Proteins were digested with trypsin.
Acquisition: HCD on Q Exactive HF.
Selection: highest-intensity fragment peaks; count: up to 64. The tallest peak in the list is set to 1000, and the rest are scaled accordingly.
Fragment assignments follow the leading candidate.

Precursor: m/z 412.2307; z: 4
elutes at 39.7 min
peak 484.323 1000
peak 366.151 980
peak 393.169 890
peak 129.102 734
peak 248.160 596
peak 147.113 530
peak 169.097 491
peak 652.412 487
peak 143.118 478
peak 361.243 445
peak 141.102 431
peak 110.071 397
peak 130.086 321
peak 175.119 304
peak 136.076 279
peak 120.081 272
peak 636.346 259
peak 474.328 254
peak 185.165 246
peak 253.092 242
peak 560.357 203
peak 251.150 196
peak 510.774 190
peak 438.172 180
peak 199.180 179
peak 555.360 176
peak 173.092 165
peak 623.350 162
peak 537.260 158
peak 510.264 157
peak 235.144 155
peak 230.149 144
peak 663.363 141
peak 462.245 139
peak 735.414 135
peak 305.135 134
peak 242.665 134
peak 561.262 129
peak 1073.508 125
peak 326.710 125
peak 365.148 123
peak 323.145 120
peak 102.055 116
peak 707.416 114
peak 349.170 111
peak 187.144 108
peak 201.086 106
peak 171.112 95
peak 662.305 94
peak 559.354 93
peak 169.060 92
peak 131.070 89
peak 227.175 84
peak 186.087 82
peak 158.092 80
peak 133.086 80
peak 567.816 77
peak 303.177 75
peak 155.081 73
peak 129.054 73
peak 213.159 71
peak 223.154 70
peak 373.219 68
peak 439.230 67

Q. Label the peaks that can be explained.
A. y1-H2O at 129.102; y2 at 248.160; y1 at 147.113; y3 at 361.243; imm(H) at 110.071; y1-NH3 at 130.086; internal-PDRPIG at 636.346; y4 at 474.328; b4 at 438.172; b10++ at 537.260; y2-H2O at 230.149; b3-H2O at 305.135; b10 at 1073.508; b3 at 323.145; b2-NH3 at 169.060; b2 at 186.087; a2 at 158.092

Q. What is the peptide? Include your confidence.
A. GQHDPDRPIGVLLTK
How sure: very high
Lower-ranked matches: none close

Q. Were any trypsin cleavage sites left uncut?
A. There are none.

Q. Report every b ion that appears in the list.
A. b2, b3, b4 and b10.